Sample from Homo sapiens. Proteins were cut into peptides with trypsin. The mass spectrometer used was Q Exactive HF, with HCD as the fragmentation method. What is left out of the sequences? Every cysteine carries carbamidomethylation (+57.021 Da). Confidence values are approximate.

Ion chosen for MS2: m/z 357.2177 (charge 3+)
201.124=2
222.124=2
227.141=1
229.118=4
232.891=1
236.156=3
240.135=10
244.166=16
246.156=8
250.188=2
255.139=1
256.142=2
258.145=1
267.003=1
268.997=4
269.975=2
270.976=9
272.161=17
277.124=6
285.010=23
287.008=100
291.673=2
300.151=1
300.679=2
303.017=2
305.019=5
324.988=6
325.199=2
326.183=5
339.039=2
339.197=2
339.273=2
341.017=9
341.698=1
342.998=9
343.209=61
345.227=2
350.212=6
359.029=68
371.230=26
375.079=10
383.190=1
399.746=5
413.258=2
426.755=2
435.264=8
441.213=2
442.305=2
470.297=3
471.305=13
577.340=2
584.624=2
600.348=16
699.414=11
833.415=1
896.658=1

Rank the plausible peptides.
1) K[+72.0211]AVVEKPAR	90%

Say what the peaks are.
y2 (246.156), y3 (343.209), y4 (471.305), y4^2 (236.156), y5 (600.348), y5^2 (300.679), y6 (699.414), y6^2 (350.212), y7^2 (399.746), y8^2 (435.264), b2 (272.161), b3 (371.230), b4 (470.297), y3-H2O (325.199), y3-NH3 (326.183), y5-H2O^2 (291.673), y6-NH3^2 (341.698), y8-NH3^2 (426.755), b4-NH3^2 (227.141), a2 (244.166), a4 (442.305), int(VE-CO) (201.124), int(VE) (229.118), int(EK-H2O) (240.135), int(EK) (258.145)

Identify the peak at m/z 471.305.
m/z 471.305 represents y4, namely the last 4 residues (KPAR), charge 1+.